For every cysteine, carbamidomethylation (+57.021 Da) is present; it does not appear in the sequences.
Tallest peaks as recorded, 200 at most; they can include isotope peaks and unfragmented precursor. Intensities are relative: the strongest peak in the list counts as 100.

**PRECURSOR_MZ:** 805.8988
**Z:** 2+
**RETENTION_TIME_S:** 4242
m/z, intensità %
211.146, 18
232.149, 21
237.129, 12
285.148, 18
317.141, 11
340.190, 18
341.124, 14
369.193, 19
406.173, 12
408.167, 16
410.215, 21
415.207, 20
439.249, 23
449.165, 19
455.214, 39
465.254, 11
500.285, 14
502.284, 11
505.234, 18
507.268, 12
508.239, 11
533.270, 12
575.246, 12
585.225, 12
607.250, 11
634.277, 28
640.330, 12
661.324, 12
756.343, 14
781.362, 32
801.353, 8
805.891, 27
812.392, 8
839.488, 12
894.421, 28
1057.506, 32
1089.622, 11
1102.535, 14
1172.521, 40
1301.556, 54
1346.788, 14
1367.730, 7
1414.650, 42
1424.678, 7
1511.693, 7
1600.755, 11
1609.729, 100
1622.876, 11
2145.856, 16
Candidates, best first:
1. VPLEDYLFEASDGR [90%]
Modified residues: none; Mass error: +12.8 ppm; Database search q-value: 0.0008
Peak annotations:
y5	505.23
y6	634.28
y7	781.36
y8	894.42
y9	1057.51
y10	1172.52
y11	1301.56
y12	1414.65
y13	1511.69
y13 2+	756.34
b4	439.25
internal-PLED	455.21

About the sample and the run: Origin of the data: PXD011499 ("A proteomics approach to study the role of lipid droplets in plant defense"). Sample source (organism): Arabidopsis thaliana. Sample details: material: leaf lipid droplets. Protease used: trypsin. Instrument used: TripleTOF 5600.